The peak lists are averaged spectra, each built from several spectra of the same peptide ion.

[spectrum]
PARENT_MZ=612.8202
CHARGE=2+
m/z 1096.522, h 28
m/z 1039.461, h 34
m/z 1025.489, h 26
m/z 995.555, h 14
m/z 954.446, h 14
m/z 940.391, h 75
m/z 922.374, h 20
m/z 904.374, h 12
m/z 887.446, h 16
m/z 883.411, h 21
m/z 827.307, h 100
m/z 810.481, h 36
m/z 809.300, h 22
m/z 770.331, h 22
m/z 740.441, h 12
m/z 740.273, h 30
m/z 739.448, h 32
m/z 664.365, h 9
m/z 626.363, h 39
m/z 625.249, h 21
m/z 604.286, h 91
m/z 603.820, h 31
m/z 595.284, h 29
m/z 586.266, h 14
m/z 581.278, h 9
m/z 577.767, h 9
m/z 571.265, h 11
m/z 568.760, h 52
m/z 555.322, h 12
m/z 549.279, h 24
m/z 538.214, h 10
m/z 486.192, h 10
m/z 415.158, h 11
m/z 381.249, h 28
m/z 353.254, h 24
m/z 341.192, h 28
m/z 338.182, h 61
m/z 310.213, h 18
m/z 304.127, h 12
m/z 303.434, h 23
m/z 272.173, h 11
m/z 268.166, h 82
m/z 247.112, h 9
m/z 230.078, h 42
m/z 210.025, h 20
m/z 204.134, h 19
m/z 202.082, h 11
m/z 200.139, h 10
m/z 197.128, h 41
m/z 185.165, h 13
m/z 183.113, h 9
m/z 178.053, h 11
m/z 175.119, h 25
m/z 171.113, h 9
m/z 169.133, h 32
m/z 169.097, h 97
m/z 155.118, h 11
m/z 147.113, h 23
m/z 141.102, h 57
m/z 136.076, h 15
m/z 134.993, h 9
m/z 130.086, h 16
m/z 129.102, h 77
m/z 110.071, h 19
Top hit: NDGQAIATIHGK
Reliability: 0.99
Alternatives: n/a
PTMs: none
Elemental formula: C51H85N17O18
Theoretical neutral mass: 1223.6258 Da
Residues whose order the peaks leave open: N1-D2, G3-Q4, T8-I9
Peak labels:
- Imm-H, 110.071
- y1-H2O, 129.102
- y1-NH3, 130.086
- y1, 147.113
- a2, 202.082
- y2, 204.134
- b2, 230.078
- y3, 341.192
- b4, 415.158
- b5, 486.192
- y5, 555.322
- precursor-H2O(2+), 603.820
- y6, 626.363
- y7, 739.448
- y7 13C, 740.441
- y8, 810.481
- y10, 995.555

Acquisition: The sample was sourced from Escherichia coli. For these spectra the fragmentation method was HCD.